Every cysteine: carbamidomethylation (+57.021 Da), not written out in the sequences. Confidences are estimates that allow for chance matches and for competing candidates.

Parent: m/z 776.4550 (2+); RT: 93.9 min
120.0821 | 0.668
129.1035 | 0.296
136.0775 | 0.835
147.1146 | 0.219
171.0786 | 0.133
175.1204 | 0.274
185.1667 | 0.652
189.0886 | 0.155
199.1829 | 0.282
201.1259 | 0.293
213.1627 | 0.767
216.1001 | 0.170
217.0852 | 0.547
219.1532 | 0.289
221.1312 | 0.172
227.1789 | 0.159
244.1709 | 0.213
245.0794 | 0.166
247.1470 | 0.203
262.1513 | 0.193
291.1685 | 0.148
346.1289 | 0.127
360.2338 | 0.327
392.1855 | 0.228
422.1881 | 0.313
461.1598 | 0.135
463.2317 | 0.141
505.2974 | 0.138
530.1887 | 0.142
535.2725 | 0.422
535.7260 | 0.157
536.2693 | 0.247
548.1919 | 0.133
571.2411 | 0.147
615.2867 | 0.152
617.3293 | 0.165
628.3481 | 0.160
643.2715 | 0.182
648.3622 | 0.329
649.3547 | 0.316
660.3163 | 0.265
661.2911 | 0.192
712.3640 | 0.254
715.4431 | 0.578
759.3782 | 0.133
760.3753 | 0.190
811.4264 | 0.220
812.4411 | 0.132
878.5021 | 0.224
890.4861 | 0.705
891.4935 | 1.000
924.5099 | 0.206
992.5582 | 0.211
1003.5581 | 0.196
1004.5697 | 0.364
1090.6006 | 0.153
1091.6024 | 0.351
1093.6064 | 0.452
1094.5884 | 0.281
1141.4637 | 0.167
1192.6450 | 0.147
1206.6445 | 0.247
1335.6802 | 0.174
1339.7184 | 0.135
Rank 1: IVFVTNYPLTISGK (99%)
Modifications: none; Elemental formula: C74H118N16O20; Calculated monoisotopic mass: 1550.8708 Da; Precursor mass error: +15.9 ppm; Source protein: Medium-chain acyl-CoA ligase ACSF2, mitochondrial (ACSF2, Q96CM8); Residues: 586-599; Order not shown by the fragments: I1-V2, P8-L9, T10-I11, S12-G13
Annotated peaks: 120.0821 is F immonium | 129.1035 is y1-H2O | 136.0775 is Y immonium | 147.1146 is y1 | 185.1667 is a2 | 213.1627 is b2 | 291.1685 is y3 | 360.2338 is b3 | 505.2974 is y5 | 715.4431 is y7 | 878.5021 is y8 | 992.5582 is y9 | 1093.6064 is y10 | 1192.6450 is y11 | 1339.7184 is y12

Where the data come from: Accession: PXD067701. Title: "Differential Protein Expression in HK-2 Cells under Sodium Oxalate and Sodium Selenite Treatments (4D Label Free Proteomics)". This sample is of Homo sapiens origin. Sample conditions: strain: HK-2; material: cells. The digest was prepared with trypsin. Measured on Q Exactive (HCD).